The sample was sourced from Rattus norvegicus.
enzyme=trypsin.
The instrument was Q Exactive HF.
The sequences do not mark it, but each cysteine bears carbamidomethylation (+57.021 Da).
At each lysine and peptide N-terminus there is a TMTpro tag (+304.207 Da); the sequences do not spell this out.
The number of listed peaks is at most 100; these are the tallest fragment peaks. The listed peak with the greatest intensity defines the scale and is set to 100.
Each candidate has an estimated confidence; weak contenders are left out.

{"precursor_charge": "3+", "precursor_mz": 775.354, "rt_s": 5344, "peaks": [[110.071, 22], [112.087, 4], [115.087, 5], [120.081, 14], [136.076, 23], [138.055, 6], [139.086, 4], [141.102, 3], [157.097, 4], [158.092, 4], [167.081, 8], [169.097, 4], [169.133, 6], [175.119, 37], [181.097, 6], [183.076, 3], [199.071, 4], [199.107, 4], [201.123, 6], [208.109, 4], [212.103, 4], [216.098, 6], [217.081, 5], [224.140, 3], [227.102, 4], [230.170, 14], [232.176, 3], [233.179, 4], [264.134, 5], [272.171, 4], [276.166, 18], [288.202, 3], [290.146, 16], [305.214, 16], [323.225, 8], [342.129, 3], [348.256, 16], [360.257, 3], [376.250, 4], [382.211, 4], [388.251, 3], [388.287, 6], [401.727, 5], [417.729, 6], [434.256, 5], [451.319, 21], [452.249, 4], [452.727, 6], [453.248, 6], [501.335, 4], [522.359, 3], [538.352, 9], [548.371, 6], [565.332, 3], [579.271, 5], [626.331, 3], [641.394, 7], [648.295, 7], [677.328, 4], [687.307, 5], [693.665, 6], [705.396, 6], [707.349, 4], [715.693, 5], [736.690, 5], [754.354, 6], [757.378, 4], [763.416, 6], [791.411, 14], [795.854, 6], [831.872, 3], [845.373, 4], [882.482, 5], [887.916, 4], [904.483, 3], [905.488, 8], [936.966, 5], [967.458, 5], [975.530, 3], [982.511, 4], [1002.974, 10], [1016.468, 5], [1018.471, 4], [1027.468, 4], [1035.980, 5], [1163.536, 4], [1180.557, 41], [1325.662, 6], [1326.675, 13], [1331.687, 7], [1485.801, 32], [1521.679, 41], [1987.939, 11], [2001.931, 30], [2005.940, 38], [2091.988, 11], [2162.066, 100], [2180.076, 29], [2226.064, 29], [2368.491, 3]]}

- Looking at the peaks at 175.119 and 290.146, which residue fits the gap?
  Gap of 115.027 observed, consistent with residue mass 115.027 for aspartate (D).

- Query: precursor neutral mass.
  2323.040 Da, found by subtracting 1.00728 from the m/z and multiplying the difference by 3.

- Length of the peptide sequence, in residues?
  Residues: 16.

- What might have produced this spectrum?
  M[Oxidation]LAS[Phospho]PEDFETVREEDR [high]

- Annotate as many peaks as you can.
  112.087  immonium R-NH3
120.081  immonium F
158.092  y1-NH3
175.119  y1
290.146  y2
305.214  whole tag
342.129  internal PED
452.249  b1
452.727  y7++
501.335  b2-CH4SO
565.332  b2
648.295  y10++
687.307  y5-NH3
705.396  b4-H3PO4
795.854  y13-H3PO4++
887.916  y15-H3PO4++
1016.468  y8-NH3
1163.536  y9-NH3
1180.557  y9

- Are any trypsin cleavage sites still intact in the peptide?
  Missed cleavages: 1; C-terminal to R12.

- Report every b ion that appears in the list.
  b1 and b2.

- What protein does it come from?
  Isoform L of Band 4.1-like protein 1 (Epb41l1, Q9WTP0-2), residues 666 to 681 (other genes whose proteins hold it: 1).